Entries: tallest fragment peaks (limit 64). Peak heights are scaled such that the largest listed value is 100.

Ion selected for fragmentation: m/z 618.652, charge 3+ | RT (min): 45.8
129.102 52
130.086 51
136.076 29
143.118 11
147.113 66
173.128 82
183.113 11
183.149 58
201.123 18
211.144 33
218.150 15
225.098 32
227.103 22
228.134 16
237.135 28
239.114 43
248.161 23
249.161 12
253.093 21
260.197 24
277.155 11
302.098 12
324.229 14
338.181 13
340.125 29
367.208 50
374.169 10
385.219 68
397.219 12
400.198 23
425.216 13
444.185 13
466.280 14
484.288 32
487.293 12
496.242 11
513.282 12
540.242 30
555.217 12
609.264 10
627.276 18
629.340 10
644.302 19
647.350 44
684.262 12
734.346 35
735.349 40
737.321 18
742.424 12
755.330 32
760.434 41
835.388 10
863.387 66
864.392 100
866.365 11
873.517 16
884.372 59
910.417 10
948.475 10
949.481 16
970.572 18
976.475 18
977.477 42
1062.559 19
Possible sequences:
1. SLSHDSQEPLLYVHTK (0.99)
Modifications: none
Matched intensity: 70%
Backbone bonds with an ion: 13 of 15
From protein: Chaperone protein HtpG (htpG, P61188)
Order not fixed by the main ion series: S1-L2, S3-H4
Fragment matches:
* 173.128 = a2
* 385.219 = y3
* 147.113 = y1
* 884.372 = b8
* 183.149 = internal PL-28
* 129.102 = y1-18
* 130.086 = y1-17
* 367.208 = y3-18
* 647.350 = y5
* 239.114 = internal HT
* 760.434 = y6
* 211.144 = internal PL
* 755.330 = b7
* 484.288 = y4
* 225.098 = internal SH
* 540.242 = b5
* 136.076 = Imm-Y
* 340.125 = internal SHD
* 237.135 = internal VH
* 400.198 = internal YVH
* 248.161 = y2
* 227.103 = internal EP
* 253.093 = internal HD
* 201.123 = b2
* 970.572 = y8
* 627.276 = b6
* 737.321 = b7-18
* 873.517 = y7
* 466.280 = y4-18
* 324.229 = internal PLL
* 338.181 = internal LSH
* 425.216 = b4
* 397.219 = a4
* 487.293 = internal PLLY
* 513.282 = internal LYVH
* 742.424 = y6-18
* 249.161 = internal LY-28
* 277.155 = internal LY
* 866.365 = b8-18
* 183.113 = b2-18
* 629.340 = y5-18
* 609.264 = b6-18

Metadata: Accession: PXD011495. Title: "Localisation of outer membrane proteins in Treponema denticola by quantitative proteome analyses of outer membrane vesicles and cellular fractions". Organism(s): Treponema denticola ATCC 35405. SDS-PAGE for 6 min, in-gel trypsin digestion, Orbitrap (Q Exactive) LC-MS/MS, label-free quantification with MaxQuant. Sample details: strain: ATCC 35405. enzyme=trypsin. Spectra were acquired on Q Exactive.